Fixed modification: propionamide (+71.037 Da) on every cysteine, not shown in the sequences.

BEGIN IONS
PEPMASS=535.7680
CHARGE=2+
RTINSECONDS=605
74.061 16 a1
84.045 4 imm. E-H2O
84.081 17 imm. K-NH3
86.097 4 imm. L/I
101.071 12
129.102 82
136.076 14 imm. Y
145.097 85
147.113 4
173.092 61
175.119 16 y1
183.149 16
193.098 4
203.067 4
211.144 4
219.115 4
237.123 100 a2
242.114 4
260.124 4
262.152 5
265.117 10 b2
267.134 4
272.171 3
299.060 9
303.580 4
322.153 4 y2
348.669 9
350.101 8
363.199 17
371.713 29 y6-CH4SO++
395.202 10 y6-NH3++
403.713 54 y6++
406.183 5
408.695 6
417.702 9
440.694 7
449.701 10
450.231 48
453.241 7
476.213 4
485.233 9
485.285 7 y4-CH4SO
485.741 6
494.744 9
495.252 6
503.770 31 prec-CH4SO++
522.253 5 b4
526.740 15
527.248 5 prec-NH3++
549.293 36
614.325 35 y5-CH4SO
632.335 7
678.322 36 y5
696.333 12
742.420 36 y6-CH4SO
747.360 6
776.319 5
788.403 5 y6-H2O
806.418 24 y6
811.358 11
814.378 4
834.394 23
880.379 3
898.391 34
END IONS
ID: TYKENIM(+15.99)R
P(correct): 0.99
Runners-up: none close
Modifications: oxidation on M7
Intensity explained: 43%
Bonds covered: 5 of 7
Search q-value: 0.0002
Precursor neutral mass: 1069.521 Da
Stretches of unproven order: T1-Y2, N5-I6

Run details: Origin (species): Bos taurus. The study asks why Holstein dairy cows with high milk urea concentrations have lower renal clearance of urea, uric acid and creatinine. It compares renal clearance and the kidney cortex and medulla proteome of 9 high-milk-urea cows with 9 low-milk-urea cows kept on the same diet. Experimental condition: strain: German Holstein; material: kidney cortex and medulla; medium: total mixed ration, 15% crude protein. The digest was prepared with trypsin. Tandem mass spectra were obtained on Q Exactive HF.